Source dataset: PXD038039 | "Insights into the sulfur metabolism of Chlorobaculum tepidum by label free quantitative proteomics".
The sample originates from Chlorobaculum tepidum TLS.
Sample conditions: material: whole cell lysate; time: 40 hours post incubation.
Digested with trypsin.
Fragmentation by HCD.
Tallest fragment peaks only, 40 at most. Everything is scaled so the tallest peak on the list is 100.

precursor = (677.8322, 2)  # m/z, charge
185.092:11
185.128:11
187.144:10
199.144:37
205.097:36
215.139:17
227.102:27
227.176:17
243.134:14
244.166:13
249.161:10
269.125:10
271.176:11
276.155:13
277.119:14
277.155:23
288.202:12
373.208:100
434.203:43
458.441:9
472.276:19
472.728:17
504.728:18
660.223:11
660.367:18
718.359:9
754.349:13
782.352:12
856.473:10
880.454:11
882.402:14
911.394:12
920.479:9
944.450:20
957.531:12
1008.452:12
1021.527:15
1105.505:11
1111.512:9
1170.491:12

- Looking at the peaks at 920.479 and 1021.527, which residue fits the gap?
  Here the gap is 101.048, a match for threonine (T) with its residue mass of 101.048.

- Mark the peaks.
  276.155 = y2 +EK, 373.208 = y3 +P, 472.276 = y4 +V, 920.479 = y8, 1021.527 = y9 +T, 205.097 = b2 +GF, 856.473 = y8-CH4SO, 957.531 = y9-CH4SO

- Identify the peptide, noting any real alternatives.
  GFETTSM[Oxidation]IVPEK
Conf.: very strong, 99%

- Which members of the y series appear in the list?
  y2, y3, y4, y8 and y9.

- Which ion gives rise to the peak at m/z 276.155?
  The peak at m/z 276.155 is the ion y2, which here means the last 2 residues (EK), charge 1+.

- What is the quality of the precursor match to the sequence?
  Error +0.9 ppm vs. calculated m/z 677.8316.

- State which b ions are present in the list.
  b2.